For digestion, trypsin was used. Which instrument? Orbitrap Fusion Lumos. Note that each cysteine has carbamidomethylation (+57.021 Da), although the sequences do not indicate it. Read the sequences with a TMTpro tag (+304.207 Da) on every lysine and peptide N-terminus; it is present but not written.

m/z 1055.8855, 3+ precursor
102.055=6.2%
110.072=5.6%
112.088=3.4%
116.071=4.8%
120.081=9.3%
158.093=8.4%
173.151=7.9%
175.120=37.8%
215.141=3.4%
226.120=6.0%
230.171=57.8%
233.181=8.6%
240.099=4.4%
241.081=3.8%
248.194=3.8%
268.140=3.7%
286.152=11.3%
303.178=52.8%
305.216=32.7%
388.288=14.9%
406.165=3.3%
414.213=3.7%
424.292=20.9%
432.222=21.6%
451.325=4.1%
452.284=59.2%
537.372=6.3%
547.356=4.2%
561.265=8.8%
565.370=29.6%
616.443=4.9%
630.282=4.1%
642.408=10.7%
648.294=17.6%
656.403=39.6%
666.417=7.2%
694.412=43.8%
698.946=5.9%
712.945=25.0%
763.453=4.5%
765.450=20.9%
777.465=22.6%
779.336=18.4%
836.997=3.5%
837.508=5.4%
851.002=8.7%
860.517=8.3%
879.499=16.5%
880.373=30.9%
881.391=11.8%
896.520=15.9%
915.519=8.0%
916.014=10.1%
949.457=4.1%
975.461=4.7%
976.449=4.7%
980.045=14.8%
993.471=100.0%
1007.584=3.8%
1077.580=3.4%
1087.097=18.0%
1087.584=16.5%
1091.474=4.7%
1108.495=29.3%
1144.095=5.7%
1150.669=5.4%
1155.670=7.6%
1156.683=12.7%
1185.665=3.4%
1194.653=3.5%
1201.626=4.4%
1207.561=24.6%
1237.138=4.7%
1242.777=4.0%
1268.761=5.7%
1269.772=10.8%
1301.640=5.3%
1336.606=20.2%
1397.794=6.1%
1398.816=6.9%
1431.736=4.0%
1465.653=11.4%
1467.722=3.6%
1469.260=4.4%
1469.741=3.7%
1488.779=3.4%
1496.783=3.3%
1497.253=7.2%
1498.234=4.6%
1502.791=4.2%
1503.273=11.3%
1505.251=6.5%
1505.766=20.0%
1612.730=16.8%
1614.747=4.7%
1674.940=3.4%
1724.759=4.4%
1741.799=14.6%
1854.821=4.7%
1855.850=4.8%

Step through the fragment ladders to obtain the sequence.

The precursor at m/z 1055.8855, charge 3+, has a neutral mass of 3164.635 Da.

y series, read from the C-terminus, beginning at water plus a proton (19.018):
y1 175.120: +156.102 = R
y2 303.178: +128.058 = Q
y3 432.222: +129.044 = E
y4 561.265: +129.043 = E
y5 648.294: +87.029 = S
y6 779.336: +131.042 = M
y8 993.471: +214.135 = a gap that fits L/I + T (order open)
y9 1108.495: +115.024 = D
y10 1207.561: +99.066 = V
y11 1336.606: +129.045 = E
y12 1465.653: +129.047 = E
y13 1612.730: +147.077 = F
Subtract the last y ion from the whole peptide (MH+): 1552.91 = a gap (residues unknown)

b ladder as read from the N-terminus, with a proton (1.007) as the base:
b1 452.284: +451.277 = F with the terminal +304.21
b2 565.370: +113.086 = L/I
b3 694.412: +129.042 = E
b4 765.450: +71.038 = A
b5 879.499: +114.049 = N

From b 879.499, y 1612.730 and the neutral mass: 674.42 = a gap (residues unknown)

Reading, N- to C-terminus: FLEAN[gap 674.42]FEEVD[gap 214.135]MSEEQR (unresolved stretches are given as masses). Each L may be isoleucine.

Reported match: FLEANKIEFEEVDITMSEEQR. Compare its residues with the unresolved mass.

K[+304.2071]IE accounts for the 674.42 gap (calc. 674.429).
IT accounts for the 214.135 gap (calc. 214.132).
The whole peptide comes to 3164.620 Da, against 3164.635 measured.

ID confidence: 99%
Matched peaks: 102.055: Imm-E; 112.088: Imm-R-NH3; 120.081: Imm-F; 158.093: y1-NH3; 175.120: y1; 215.141: internal IT; 286.152: y2-NH3; 303.178: y2; 305.216: whole tag; 406.165: internal EFE; 414.213: y3-H2O; 424.292: a1; 432.222: y3; 452.284: b1; 537.372: a2; 547.356: b2-H2O; 561.265: y4; 565.370: b2; 630.282: y5-H2O; 648.294: y5; 656.403: b6^2; 666.417: a3; 694.412: b3; 712.945: b7^2; 765.450: b4; 777.465: b8^2; 779.336: y6; 851.002: b9^2; 879.499: b5; 915.519: b10^2; 916.014: b10^2+i; 975.461: y8-H2O; 976.449: y8-NH3; 980.045: b11^2; 993.471: y8; 1087.097: b13^2; 1091.474: y9-NH3; 1108.495: y9; 1144.095: y16^2; 1207.561: y10; 1336.606: y11; 1465.653: y12; 1612.730: y13; 1724.759: y14-NH3